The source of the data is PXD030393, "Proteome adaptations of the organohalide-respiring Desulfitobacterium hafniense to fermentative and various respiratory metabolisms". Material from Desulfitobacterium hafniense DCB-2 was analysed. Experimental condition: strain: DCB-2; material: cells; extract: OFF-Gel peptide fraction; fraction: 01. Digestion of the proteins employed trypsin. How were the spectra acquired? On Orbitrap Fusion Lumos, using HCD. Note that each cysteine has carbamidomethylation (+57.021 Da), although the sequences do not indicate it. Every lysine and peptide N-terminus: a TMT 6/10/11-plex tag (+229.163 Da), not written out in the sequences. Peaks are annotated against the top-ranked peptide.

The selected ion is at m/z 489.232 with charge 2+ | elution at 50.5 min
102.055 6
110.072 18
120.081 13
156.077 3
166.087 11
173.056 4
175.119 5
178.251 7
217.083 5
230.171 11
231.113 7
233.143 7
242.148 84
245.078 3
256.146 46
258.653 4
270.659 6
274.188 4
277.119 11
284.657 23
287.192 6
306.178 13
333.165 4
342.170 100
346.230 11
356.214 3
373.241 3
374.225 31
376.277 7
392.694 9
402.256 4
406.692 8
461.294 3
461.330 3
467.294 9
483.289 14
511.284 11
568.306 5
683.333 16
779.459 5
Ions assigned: {"102.055": "E immonium", "110.072": "H immonium", "120.081": "F immonium", "166.087": "y1+", "173.056": "internal GD", "217.083": "internal DE-CO", "230.171": "whole tag", "245.078": "internal DE", "277.119": "y2-H2O+", "284.657": "b4++", "287.192": "b1+", "333.165": "b5-H2O++", "342.170": "b5++", "346.230": "a2+", "356.214": "b2-H2O+", "374.225": "b2+", "406.692": "b6++", "483.289": "a3+", "511.284": "b3+", "568.306": "b4+", "683.333": "b5+"}
Peptide matches:
  GSHGDEF (prob. 98%)
Chemical formula: C39[13C]4H61N10[15N]O15
Monoisotopic mass: 976.4453 Da
Explained intensity: 58%
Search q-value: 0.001
Species: Desulfitobacterium hafniense
Termini: one end was not made by the enzyme